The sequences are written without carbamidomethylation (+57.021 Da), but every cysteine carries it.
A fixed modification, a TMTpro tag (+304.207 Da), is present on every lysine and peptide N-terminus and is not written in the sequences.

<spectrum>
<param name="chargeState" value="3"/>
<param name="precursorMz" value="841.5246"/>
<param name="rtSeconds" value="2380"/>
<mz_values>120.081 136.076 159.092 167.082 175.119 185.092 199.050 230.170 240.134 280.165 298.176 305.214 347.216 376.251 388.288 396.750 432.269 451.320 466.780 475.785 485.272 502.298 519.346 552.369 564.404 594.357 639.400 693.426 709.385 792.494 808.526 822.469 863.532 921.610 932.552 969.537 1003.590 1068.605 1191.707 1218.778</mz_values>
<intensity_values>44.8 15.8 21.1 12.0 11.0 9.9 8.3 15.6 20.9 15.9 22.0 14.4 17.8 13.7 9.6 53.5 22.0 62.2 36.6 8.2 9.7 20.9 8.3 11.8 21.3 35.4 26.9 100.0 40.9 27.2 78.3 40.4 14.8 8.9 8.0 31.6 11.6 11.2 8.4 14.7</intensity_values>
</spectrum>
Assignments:
* 451.32 = y1 +K
* 564.40 = y2 +L
* 808.53 = y4 +PF
* 921.61 = y5 +L
* 1218.78 = y8 +PSL
* 376.25 = b1 +A
* 594.36 = b3 +FA
* 693.43 = b4 +V
* 792.49 = b5 +V
* 863.53 = b6 +A
* 1191.71 = b10
* 932.55 = b7-H2O
* 1003.59 = b8-H2O
* 167.08 = int(PS-H2O)
* 185.09 = int(PS)
* 280.17 = int(IPS-H2O)
* 298.18 = int(IPS)
* 120.08 = immonium F
* 305.21 = whole tag
Interpretation: AFAVVASALGIPSLLPFLK
Estimated probability: 99%
Mods: only the fixed ones; Monoisotopic mass: 2521.5533 Da; Precursor error: -0.5 ppm; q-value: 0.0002
Likely co-fragmented peptide: AAFDIFVLGAEDGCISTK, charge 3, m/z 841.45; its peaks: y2 552.37, y3 639.40, b4 709.39, b5 822.47, b6 969.54, b7 1068.61

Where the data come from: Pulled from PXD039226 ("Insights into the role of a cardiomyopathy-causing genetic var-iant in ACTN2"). Sample source (organism): Mus musculus. Recorded for this sample: strain: C57BL/6J; material: embryonic heart ventricle; time: embryonic day 15.5; multiplexed genotypes: wild type and homozygous Actn2 p.Met228Thr (6 each). Proteolytic enzyme: trypsin. The instrument used was Q Exactive HF.